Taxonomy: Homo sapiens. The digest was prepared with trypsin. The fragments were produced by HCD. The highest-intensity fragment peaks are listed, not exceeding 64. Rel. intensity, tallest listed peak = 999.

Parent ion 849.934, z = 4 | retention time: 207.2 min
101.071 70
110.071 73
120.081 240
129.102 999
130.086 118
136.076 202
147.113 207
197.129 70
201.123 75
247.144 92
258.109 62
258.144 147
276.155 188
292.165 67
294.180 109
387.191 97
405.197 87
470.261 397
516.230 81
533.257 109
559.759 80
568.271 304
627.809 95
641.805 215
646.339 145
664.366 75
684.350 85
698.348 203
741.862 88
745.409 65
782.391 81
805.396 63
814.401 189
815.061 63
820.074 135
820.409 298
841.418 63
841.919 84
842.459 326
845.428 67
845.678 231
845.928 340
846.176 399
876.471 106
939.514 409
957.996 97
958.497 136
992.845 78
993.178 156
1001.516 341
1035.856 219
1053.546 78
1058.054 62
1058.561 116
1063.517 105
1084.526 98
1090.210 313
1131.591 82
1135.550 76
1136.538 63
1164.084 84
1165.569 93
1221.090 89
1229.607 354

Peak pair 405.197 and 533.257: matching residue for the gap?
The gap equals 128.060 and corresponds to glutamine (Q), which has a residue mass of 128.059.

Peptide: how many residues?
Residues: 29.

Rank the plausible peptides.
#1 KYEGGRELSDFISYLQREATNPPVIQEEK (0.99)

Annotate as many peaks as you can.
147.113 → y1 +K
276.155 → y2 +E
405.197 → y3 +E
533.257 → y4 +Q
646.339 → y5 +I
745.409 → y6 +V
842.459 → y7 +P
939.514 → y8 +P
470.261 → y8 2+
1053.546 → y9 +N
876.471 → y15 2+
957.996 → y16 2+ +Y
1001.516 → y17 2+ +S
1058.054 → y18 2+ +I
1131.591 → y19 2+ +F
992.845 → y26 3+
1035.856 → y27 3+ +E
1090.210 → y28 3+ +Y
292.165 → b2 +KY
1135.550 → b10
568.271 → b10 2+
641.805 → b11 2+ +F
698.348 → b12 2+ +I
741.862 → b13 2+ +S
1229.607 → b21 2+
820.074 → b21 3+
129.102 → y1-H2O
130.086 → y1-NH3
258.144 → y2-H2O
387.191 → y3-H2O
516.230 → y4-NH3
559.759 → b10-NH3 2+
1221.090 → b21-NH3 2+
845.428 → p-H2O 4+
845.678 → p-NH3 4+
197.129 → internal-PV
201.123 → internal-LS
258.109 → internal-QE
294.180 → internal-PPV
664.366 → internal-PPVIQE
101.071 → imm(Q)
120.081 → imm(F)
136.076 → imm(Y)
820.409 → b21 3+ 13C
845.928 → p-NH3 4+ 13C
846.176 → p-NH3 4+ 13C2
958.497 → y16 2+ 13C
993.178 → y26 3+ 13C
1058.561 → y18 2+ 13C

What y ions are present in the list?
y1, y2, y3, y4, y5, y6, y7, y8, y9, y15, y16, y17, y18, y19, y26, y27 and y28.

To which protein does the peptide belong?
Protein disulfide-isomerase A3 (PDIA3, P30101), residues 466 to 494.